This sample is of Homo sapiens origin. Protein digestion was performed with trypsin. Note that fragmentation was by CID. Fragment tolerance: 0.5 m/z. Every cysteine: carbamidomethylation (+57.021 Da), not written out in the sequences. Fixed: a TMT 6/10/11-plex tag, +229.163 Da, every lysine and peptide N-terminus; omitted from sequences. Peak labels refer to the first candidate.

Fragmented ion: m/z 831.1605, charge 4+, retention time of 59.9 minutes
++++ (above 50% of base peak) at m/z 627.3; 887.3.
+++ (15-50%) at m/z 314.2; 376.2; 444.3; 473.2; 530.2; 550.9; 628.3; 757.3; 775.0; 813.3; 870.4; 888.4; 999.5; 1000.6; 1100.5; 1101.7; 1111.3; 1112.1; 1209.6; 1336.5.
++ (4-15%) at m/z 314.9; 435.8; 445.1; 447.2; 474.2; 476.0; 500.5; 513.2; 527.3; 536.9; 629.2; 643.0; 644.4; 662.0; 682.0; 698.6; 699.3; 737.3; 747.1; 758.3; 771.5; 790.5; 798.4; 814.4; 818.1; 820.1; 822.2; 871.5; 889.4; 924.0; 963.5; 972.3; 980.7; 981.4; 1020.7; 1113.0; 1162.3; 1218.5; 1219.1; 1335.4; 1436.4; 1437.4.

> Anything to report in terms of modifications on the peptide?
None to report.

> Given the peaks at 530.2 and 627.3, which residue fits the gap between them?
Between the peaks lies a gap of 97.1, matching proline (P), for which the residue mass is 97.1.

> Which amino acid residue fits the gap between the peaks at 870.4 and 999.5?
It works out to 129.1, which fits glutamate (E) (residue mass 129.0).

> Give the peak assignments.
mz,ion
376.2,y1
473.2,y2
530.2,y3
627.3,y4
314.2,y4^2
444.3,y6^2
682.0,y10^2
775.0,y11^2
963.5,y14^2
1111.3,y17^2
644.4,b3
757.3,b4
870.4,b5
999.5,b6
1100.5,b7
550.9,b7^2
980.7,b14^2
1218.5,b18^2
513.2,y3-17
981.4,b6-18
887.3,y6 or b13^2
474.2,y2 13C
628.3,y4 13C
758.3,b4 13C
871.5,b5 13C
1000.6,b6 13C

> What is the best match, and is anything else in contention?
EVWLLETPQADDFWCEGEPYPGPK
Match probability: 99%

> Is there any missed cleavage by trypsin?
It has none.

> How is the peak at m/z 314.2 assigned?
m/z 314.2 is identified as y4^2, representing the last 4 residues (PGPK), charge 2+.

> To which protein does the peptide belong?
2-aminoethanethiol dioxygenase (ADO, Q96SZ5), residues 244 to 267.